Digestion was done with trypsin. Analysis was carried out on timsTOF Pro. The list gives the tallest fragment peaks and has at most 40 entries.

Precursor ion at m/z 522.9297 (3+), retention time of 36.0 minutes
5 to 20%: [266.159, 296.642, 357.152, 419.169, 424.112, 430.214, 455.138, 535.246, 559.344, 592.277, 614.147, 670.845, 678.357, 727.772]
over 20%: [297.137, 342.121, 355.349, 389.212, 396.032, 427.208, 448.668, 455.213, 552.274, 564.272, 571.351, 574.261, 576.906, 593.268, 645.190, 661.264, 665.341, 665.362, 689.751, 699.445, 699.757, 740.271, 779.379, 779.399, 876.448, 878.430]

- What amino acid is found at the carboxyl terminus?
  R = arginine.

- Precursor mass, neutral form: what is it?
  Taking the proton mass 1.00728 off the m/z and then multiplying by 3 gives 1565.767 Da.

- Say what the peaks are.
  b5(2+): 296.642
b3: 342.121
y3: 389.212
y7-NH3(2+): 430.214
b4: 455.213
y4-NH3: 535.246
y4: 552.274
a5: 564.272
b5-H2O: 574.261
b5: 592.277
y5: 665.362
y11(2+): 670.845
y6: 779.399
y7: 876.448

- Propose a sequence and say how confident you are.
  PEDIHVPNIYVDR (99%)

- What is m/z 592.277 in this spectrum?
  At m/z 592.277 the ion is b5, which denotes the first 5 residues (PEDIH), charge 1+.

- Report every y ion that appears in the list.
  y3, y4, y5, y6, y7 and y11.

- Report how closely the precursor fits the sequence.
  Theoretical m/z = 522.9352, thus error = -10.5 ppm.